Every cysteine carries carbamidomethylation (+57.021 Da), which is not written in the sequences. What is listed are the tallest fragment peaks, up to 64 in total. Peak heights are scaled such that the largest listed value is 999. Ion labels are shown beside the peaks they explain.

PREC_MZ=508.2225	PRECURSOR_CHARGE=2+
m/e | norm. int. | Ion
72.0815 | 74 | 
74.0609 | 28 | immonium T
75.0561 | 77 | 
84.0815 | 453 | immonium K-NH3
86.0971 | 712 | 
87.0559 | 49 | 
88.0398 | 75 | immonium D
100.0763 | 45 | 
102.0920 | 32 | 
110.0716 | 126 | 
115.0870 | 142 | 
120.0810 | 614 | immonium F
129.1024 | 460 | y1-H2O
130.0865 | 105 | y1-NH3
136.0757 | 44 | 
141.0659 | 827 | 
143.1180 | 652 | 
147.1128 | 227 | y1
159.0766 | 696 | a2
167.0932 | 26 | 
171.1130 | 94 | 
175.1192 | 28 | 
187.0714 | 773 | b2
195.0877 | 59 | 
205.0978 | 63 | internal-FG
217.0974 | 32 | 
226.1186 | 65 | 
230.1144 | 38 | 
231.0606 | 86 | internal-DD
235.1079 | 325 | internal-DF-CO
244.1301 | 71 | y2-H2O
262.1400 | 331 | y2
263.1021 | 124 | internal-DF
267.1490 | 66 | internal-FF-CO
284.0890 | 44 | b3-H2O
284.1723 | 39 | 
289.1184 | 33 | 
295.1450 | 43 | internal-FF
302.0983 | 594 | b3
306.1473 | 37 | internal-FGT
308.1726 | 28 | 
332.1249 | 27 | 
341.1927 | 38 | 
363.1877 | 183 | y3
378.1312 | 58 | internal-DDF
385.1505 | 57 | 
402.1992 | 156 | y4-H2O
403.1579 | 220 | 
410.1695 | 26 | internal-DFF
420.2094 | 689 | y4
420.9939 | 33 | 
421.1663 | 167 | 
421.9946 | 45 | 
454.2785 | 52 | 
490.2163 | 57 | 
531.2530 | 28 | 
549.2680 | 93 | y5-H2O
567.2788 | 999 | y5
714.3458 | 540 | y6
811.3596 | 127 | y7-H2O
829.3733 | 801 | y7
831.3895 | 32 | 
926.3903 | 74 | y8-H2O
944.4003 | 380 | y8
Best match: ADDFFGTDK
Confidence in the match: 99%
Elemental formula: C45H62N10O17 | Error: +1.0 ppm | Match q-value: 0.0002

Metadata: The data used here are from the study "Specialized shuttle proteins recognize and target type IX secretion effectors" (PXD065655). The sample derives from Flavobacterium johnsoniae. The sample: strain: CJ1827 (streptomycin-resistant derivative of ATCC 17061); material: cell lysate; medium: Casitone Yeast Extract (CYE); extract: anti-GFP co-immunoprecipitation after DSSO cross-linking. The digest was prepared with trypsin. Source instrument: Q Exactive Plus. Charge deconvolution was applied to those fragments whose charge was readable.